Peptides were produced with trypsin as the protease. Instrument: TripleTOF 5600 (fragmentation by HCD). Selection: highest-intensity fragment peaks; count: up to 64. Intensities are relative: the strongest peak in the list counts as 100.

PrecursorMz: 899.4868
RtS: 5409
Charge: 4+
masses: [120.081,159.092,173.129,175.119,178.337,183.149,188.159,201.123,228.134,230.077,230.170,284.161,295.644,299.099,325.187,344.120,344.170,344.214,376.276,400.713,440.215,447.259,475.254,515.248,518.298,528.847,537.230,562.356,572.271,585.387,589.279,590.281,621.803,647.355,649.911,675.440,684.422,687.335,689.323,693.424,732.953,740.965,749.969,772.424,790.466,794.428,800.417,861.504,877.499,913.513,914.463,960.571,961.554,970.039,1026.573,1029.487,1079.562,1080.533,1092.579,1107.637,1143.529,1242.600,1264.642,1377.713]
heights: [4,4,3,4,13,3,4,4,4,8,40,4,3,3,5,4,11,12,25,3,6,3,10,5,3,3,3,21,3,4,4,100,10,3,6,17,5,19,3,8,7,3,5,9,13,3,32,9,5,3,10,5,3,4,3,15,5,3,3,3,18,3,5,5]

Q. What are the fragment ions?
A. 376.276 (y1 +K[+229.1629]); 562.356 (y2 +W); 675.440 (y3 +L); 790.466 (y4 +D); 861.504 (y5 +A); 960.571 (y6 +V); 1107.637 (y7 +F); 732.953 (y8^2 +K[+229.1629]); 877.499 (y11^2 +SSD); 970.039 (y13^2 +NA); 1026.573 (y14^2 +L); 344.214 (b1 +[+229.1629]-N); 475.254 (b2 +M); 590.281 (b3 +D); 687.335 (b4 +P); 800.417 (b5 +L); 914.463 (b6 +N); 1029.487 (b7 +D); 1143.529 (b8 +N); 1242.600 (b9 +V); 572.271 (b3-H2O); 447.259 (a2); 772.424 (a5); 173.129 (int VT-CO); 201.123 (int VT); 228.134 (int LN); 230.077 (int ND); 325.187 (int PLN); 344.120 (int NDN); 440.215 (int DPLN); 647.355 (int SSDK[+229.1629]); 120.081 (imm(F)); 159.092 (imm(W)); 230.170 (tag ion)

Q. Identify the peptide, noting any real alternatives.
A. [+229.1629]-NMDPLNDNVTSLLNASSDK[+229.1629]FVADLWK[+229.1629], probability 0.99

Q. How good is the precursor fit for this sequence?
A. We calculate m/z 899.4825, so the error is +4.8 ppm.

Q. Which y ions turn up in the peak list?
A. y1, y2, y3, y4, y5, y6, y7, y8, y11, y13 and y14.

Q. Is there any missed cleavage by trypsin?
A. n = 1; after K19.